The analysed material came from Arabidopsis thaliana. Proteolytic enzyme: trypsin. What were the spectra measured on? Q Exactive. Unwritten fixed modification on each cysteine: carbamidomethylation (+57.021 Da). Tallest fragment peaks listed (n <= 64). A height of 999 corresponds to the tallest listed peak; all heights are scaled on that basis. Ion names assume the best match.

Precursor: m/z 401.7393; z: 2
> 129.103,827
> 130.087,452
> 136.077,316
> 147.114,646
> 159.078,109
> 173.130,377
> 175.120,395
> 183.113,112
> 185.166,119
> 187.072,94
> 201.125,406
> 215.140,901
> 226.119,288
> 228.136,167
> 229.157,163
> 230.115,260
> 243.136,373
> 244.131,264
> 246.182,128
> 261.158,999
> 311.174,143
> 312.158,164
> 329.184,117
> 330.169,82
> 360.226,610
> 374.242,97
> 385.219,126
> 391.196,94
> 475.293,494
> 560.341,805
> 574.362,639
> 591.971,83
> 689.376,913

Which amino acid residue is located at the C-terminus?
The residue is lysine (K).

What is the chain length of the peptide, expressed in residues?
7 amino acid residues.

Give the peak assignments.
y1 +K: 147.114
y2 +N: 261.158
y3 +V: 360.226
y5 +SI: 560.341
b2 +IE: 243.136
b3 +S: 330.169
y1-H2O: 129.103
y1-NH3: 130.087
y2-NH3: 244.131
b3-H2O: 312.158
a2: 215.140
internal SI-CO: 173.130
internal SI-H2O: 183.113
internal SI: 201.125

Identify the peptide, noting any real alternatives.
IESIVNK, 95%

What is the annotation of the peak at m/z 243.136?
The signal at m/z 243.136 is annotated b2: the first 2 residues (IE), charge 1+.

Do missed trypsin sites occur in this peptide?
No site was missed.

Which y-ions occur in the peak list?
y1, y2, y3 and y5.